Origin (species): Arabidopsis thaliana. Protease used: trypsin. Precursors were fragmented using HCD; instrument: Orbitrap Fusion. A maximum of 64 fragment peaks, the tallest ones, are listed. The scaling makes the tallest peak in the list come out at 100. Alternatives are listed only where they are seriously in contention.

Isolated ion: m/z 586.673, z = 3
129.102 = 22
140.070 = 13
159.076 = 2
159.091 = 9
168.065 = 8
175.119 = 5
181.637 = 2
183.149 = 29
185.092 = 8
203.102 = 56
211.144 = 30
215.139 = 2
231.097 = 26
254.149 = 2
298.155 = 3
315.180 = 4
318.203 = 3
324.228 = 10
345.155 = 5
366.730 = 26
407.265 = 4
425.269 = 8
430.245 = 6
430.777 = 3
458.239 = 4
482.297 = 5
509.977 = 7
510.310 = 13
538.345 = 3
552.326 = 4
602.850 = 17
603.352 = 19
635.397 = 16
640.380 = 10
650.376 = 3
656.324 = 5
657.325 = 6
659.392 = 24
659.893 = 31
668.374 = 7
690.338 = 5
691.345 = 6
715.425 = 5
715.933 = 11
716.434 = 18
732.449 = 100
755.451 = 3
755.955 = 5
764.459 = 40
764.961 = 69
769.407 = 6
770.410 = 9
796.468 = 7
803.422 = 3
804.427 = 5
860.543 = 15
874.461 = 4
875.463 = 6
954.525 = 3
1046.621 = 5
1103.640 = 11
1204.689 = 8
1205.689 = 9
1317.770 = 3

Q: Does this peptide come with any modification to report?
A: No modification to report.

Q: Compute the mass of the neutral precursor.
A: 1756.997 Da, which is the difference m/z − 1.00728 multiplied by 3.

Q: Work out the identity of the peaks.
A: 175.119 (y1 +R); 538.345 (y4 +LHI); 635.397 (y5 +P); 318.203 (y5^2); 732.449 (y6 +P); 366.730 (y6^2); 860.543 (y7 +K); 430.777 (y7^2); 1046.621 (y8 +W); 1103.640 (y9 +G); 552.326 (y9^2); 1204.689 (y10 +T); 602.850 (y10^2); 1317.770 (y11 +L); 659.392 (y11^2); 715.933 (y12^2 +L); 764.459 (y13^2 +P); 509.977 (y13^3); 231.097 (b2 +TE); 715.425 (y6-NH3); 755.451 (y13-H2O^2); 203.102 (a2); 159.076 (int(TG)); 183.149 (int(PL-CO)); 211.144 (int(PL)); 215.139 (int(LT)); 315.180 (int(WK)); 324.228 (int(PLL)); 345.155 (int(TGW)); 458.239 (int(LTGW)); 482.297 (int(PLLTG)); 668.374 (int(PLLTGW)); 159.091 (imm W); 510.310 (y13^3 iso1); 603.352 (y10^2 iso1); 659.893 (y11^2 iso1); 716.434 (y12^2 iso1); 764.961 (y13^2 iso1); 1205.689 (y10 iso1)

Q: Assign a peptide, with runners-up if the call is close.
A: TEPLLTGWKPPLHIR - 0.99